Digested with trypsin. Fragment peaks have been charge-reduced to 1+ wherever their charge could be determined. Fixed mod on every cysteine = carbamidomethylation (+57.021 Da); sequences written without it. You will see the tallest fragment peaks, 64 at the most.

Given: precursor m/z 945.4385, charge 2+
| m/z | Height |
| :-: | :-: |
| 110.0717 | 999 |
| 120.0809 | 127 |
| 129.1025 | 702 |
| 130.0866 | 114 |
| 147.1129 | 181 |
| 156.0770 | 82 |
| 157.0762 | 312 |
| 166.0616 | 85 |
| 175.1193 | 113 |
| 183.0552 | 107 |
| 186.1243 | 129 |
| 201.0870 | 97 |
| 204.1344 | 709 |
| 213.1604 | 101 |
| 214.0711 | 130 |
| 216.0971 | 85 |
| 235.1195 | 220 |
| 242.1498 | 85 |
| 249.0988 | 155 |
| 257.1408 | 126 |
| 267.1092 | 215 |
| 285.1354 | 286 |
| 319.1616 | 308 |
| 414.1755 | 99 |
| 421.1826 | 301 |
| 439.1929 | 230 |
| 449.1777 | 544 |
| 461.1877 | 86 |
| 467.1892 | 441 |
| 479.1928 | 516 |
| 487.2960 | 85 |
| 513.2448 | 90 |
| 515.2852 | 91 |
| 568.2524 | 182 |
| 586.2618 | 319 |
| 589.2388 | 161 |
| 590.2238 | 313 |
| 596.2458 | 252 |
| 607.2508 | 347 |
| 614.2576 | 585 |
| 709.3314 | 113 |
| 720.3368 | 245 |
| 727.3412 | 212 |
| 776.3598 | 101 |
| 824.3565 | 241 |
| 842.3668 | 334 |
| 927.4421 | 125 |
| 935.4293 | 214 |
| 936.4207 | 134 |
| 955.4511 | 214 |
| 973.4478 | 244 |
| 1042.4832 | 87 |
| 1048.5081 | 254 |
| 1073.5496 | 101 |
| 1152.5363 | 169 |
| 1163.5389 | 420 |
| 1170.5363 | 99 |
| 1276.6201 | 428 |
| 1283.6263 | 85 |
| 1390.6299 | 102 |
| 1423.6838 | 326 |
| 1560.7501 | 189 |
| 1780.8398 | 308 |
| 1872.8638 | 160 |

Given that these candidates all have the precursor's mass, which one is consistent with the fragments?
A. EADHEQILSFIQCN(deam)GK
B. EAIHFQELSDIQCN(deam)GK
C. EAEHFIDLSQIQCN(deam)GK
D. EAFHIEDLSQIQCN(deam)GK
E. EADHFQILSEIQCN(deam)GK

C, i.e. EAEHFIDLSQIQCN(deam)GK.

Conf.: 99%
Peak assignments:
  147.1129 y1 +K
  204.1344 y2 +G
  319.1616 y3 +N(deam)
  479.1928 y4 +C
  607.2508 y5 +Q
  720.3368 y6 +I
  935.4293 y8 +SQ
  1048.5081 y9 +L
  1163.5389 y10 +D
  1276.6201 y11 +I
  1423.6838 y12 +F
  1560.7501 y13 +H
  201.0870 b2 +EA
  467.1892 b4 +EH
  614.2576 b5 +F
  727.3412 b6 +I
  842.3668 b7 +D
  955.4511 b8 +L
  1042.4832 b9 +S
  1170.5363 b10 +Q
  1283.6263 b11 +I
  129.1025 y1-H2O
  130.0866 y1-NH3
  186.1243 y2-H2O
  590.2238 y5-NH3
  449.1777 b4-H2O
  596.2458 b5-H2O
  709.3314 b6-H2O
  824.3565 b7-H2O
  1152.5363 b10-H2O
  439.1929 a4
  586.2618 a5
  216.0971 int SQ
  242.1498 int QI
  249.0988 int EH-H2O
  257.1408 int HF-CO
  267.1092 int EH
  285.1354 int HF
  414.1755 int EHF
  513.2448 int HFID
  110.0717 Imm-H
  120.0809 Imm-F